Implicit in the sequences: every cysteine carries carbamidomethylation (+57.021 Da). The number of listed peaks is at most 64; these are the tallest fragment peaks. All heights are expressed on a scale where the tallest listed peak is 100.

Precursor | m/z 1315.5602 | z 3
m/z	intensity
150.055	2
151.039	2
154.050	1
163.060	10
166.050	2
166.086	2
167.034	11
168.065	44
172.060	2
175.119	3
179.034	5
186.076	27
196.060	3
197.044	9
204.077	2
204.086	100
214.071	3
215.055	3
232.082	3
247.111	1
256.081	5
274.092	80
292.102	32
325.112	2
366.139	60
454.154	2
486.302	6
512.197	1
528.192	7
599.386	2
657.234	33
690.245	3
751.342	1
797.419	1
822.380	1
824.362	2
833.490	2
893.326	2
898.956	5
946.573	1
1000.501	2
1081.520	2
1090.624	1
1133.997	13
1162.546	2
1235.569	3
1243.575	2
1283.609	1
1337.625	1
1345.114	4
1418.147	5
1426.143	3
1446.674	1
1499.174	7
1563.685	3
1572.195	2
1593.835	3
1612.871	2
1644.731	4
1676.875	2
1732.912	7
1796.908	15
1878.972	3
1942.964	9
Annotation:
HexNAc-2H2O oxonium 168.065
y1 175.119
HexNAc-H2O oxonium 186.076
HexNAc oxonium 204.086
NeuAc-H2O oxonium 274.092
NeuAc oxonium 292.102
HexHexNAc oxonium 366.139
y4 486.302
HexHexNAcFuc oxonium 512.197
Hex2HexNAc oxonium 528.192
y5 599.386
HexHexNAcNeuAc oxonium 657.234
Y0++ 797.419
y7 833.490
Y1++ 898.956
y8 946.573
Y2++ 1000.501
Y3++ 1081.520
y10 1090.624
Y4++ 1162.546
Y5++ 1243.575
Y0 1593.835
Y1 1796.908
Y1+Fuc 1942.964
Suggested sequence: M(ox)IEN(HexNAc4Hex5Fuc1NeuAc2)GSLSFLPTLR 90%
Error: +1.3 ppm; Bonds covered: 6 of 13; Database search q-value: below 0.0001

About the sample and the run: The digesting enzyme was trypsin. Fragmentation was done with HCD.